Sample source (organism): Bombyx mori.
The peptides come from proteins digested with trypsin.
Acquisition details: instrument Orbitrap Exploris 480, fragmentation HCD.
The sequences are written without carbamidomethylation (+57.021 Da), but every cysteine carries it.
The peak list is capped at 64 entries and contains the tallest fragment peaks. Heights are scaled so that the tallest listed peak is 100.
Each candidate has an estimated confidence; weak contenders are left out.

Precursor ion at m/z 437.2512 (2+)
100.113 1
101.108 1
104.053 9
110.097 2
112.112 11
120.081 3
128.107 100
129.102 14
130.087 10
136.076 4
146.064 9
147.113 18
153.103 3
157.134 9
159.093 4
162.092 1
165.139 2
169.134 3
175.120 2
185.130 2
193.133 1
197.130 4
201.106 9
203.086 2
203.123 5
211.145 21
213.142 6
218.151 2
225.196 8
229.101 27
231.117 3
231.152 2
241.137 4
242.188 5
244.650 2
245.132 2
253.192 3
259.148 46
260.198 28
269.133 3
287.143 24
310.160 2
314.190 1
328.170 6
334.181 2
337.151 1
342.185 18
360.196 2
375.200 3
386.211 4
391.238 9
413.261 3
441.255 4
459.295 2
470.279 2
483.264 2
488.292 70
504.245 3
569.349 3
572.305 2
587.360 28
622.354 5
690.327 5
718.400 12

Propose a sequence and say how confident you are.
1. [+42.0106]-LMVPMLK (good, 85%)
2. anything else (speculative, 15%)

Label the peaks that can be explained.
m/z 128.107: a1
m/z 488.292: y4
m/z 259.148: a2
m/z 260.198: y2
m/z 587.360: y5
m/z 229.101: int PM
m/z 287.143: b2
m/z 342.185: int PML
m/z 147.113: y1
m/z 129.102: y1-H2O
m/z 718.400: y6
m/z 130.087: y1-NH3
m/z 201.106: int PM-CO
m/z 104.053: imm(M)
m/z 391.238: y3
m/z 328.170: int MVP
m/z 203.123: int MV-CO
m/z 242.188: y2-H2O
m/z 441.255: int VPML
m/z 386.211: b3
m/z 197.130: int VP
m/z 269.133: b2-H2O
m/z 231.117: int MV
m/z 169.134: int VP-CO
m/z 483.264: b4
m/z 245.132: int ML
m/z 470.279: y4-H2O
m/z 244.650: y4²⁺
m/z 101.108: imm(K)

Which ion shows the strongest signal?
You are looking at a1 at m/z 128.107, which corresponds to the first residue (L), charge 1+, minus CO.

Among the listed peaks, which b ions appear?
b2, b3 and b4.

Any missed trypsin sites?
Zero missed sites.